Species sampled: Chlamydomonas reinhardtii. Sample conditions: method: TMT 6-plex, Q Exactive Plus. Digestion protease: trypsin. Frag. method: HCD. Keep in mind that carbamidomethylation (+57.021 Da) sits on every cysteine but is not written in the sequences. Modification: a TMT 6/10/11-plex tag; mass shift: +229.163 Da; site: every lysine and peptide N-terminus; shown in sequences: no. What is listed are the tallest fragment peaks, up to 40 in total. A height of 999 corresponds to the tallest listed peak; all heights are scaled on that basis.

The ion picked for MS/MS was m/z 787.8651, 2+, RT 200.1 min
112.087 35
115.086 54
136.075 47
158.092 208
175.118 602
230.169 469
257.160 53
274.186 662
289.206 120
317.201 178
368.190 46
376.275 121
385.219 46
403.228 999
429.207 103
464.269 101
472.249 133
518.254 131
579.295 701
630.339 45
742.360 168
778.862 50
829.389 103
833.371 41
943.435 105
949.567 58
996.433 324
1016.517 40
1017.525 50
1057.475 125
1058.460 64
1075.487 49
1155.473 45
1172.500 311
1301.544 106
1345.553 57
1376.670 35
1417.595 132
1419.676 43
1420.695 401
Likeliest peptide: SFDYSNNDEVR
Match probability: 99%
PTMs: only the fixed ones
Elemental formula: C64[13C]4H100N17[15N]O25
Monoisotopic mass: 1573.7212 Da
Precursor mass error: -3.5 ppm
Share of listed intensity explained: 80%
Organism: Chlamydomonas reinhardtii
Observed mass: 1573.716 Da
Residues whose order the peaks leave open: none
Fragment assignments:
- 175.118: y1
- 274.186: y2
- 403.228: y3
- 518.254: y4
- 833.371: y7
- 996.433: y8
- 317.201: b1
- 464.269: b2
- 579.295: b3
- 742.360: b4
- 829.389: b5
- 943.435: b6
- 1057.475: b7
- 1172.500: b8
- 1301.544: b9
- 158.092: y1-17
- 257.160: y2-17
- 385.219: y3-18
- 1155.473: b8-17
- 289.206: a1
- 778.862: p-18^2+
- 112.087: immonium R-17
- 136.075: immonium Y
- 230.169: tag ion